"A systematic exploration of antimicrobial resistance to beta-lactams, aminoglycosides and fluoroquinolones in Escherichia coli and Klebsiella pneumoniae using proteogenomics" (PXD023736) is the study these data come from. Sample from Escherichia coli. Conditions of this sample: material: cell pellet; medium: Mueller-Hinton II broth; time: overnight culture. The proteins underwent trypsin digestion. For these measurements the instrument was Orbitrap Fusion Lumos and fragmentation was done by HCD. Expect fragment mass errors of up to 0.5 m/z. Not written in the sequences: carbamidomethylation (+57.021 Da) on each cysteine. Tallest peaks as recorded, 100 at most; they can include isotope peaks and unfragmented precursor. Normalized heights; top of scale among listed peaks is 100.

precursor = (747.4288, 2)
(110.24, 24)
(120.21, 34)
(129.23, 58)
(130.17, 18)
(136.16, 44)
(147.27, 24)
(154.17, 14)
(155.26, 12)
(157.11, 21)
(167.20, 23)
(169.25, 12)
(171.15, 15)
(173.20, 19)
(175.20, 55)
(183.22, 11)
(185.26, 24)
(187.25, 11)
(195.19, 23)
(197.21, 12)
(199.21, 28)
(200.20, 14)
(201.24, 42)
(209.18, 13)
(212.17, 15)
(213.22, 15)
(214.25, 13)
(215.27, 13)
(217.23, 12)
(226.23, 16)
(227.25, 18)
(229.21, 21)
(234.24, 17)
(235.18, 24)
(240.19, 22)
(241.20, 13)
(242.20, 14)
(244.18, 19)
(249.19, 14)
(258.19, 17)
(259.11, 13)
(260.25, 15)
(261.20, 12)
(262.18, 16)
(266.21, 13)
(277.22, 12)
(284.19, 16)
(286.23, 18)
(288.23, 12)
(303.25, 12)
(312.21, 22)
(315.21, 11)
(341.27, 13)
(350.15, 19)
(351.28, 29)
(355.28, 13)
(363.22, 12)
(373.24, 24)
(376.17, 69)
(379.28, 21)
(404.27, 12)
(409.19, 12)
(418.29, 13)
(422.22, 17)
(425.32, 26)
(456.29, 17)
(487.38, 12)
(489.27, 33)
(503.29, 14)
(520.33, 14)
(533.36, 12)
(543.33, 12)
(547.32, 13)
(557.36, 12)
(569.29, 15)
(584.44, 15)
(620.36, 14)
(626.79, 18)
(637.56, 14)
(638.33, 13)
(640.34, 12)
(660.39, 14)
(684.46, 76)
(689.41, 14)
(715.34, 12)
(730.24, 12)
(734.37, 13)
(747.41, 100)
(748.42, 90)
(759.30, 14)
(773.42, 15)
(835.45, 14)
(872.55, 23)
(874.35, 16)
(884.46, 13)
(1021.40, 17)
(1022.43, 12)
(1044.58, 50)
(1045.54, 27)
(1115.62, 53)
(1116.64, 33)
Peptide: ALGHAGDVLLAISTR (0.99)
Modified residues: none
Precursor mass error: +4.6 ppm
Share of listed intensity explained: 23%
Cleavages seen: 10 of 14
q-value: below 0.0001
Source protein: DnaA initiator-associating protein DiaA (diaA, P66818)
Interpreted peaks: y1 +R = 175.20; y3 +ST = 363.22; y5 +AI = 547.32; y6 +L = 660.39; y7 +L = 773.42; y8 +V = 872.55; y10 +GD = 1044.58; y11 +A = 1115.62; b2 +AL = 185.26; b3 +G = 242.20; b4 +H = 379.28; y2-H2O = 258.19; b2-H2O = 167.20; b6-H2O = 489.27; a5 = 422.22; a2 or y1-H2O = 157.11; imm. H = 110.24; y10 M+1 = 1045.54; y11 M+1 = 1116.64